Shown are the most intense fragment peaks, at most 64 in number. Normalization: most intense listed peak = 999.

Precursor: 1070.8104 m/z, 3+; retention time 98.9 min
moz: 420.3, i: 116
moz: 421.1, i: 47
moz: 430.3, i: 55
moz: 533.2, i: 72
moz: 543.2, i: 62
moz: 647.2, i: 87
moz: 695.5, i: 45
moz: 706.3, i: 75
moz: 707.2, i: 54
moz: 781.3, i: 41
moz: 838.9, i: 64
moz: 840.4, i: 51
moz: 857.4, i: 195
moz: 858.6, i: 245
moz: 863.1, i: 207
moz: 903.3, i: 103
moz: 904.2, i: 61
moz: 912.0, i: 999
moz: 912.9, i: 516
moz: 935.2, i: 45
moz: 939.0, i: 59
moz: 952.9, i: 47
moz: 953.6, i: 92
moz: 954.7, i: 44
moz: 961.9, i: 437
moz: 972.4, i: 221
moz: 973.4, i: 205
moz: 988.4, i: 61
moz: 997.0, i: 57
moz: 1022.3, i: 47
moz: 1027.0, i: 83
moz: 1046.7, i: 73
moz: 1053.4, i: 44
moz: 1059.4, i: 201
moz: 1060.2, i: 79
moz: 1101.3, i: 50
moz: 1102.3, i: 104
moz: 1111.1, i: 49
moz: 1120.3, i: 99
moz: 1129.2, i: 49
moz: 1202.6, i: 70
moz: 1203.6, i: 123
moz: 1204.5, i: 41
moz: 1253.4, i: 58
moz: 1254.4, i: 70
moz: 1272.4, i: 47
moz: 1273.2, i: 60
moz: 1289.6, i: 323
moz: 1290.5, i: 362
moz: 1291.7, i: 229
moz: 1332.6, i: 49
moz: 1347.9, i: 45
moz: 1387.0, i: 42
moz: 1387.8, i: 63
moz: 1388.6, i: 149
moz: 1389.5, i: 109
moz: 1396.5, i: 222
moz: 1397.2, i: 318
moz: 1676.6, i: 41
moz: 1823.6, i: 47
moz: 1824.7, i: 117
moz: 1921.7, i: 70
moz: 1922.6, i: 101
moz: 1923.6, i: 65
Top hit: [TMT6plex]-TVLYNDDS[Phospho]DNDNFVSTEDPLNLGTSR [high, 90%]; alternatively [TMT6plex]-TVLY[Phospho]NDDSDNDNFVSTEDPLNLGTSR [very low, 5%]
Positional isomers that this scan does not fully resolve.
Formula: C129[13C]4H206N34[15N]O55P | Monoisotopic mass: 3209.4241 Da | Error: -4.6 ppm | Intensity explained: 56% | Bonds covered: 13 of 25 | Protein match: Bromodomain and WD repeat-containing protein 3 (BRWD3, Q6RI45) | Position in protein: 1756-1781 | Species: Homo sapiens | Measured neutral mass: 3209.409 Da
Peak assignments (best match): 420.3: y4; 533.2: y5; 647.2: y6; 857.4: y8; 972.4: y9; 1202.6: y11; 1289.6: y12; 1388.6: y13; 1253.4: y22 2+; 430.3: b2; 543.2: b3; 706.3: b4; 1332.6: b9; 781.3: b11 2+; 912.0: b13 2+; 1921.7: b14; 961.9: b14 2+; 1120.3: b17 2+; 1396.5: b22 2+; 840.4: y8-NH3; 1272.4: y12-NH3; 988.4: y18-H2O 2+; 863.1: b13-H3PO4 2+; 1111.1: b17-H2O 2+; 1290.5: b21-H3PO4 2+; 903.3: b13-H2O 2+ or b13-NH3 2+; 1389.5: y13 13C; 1922.6: b14 13C

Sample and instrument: Sample source (organism): Homo sapiens. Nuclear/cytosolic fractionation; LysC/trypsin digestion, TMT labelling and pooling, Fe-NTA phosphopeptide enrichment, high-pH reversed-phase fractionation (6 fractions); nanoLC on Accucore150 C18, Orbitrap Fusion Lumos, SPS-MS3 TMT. Experimental condition: strain: HEK293T; material: cells; extract: phosphopeptide enrichment (Fe-NTA); fraction: 4. Digestion enzyme: trypsin. Mass spectrometer Orbitrap Fusion Lumos, fragmentation CID. The fragment scans are low resolution (about ±0.5 m/z).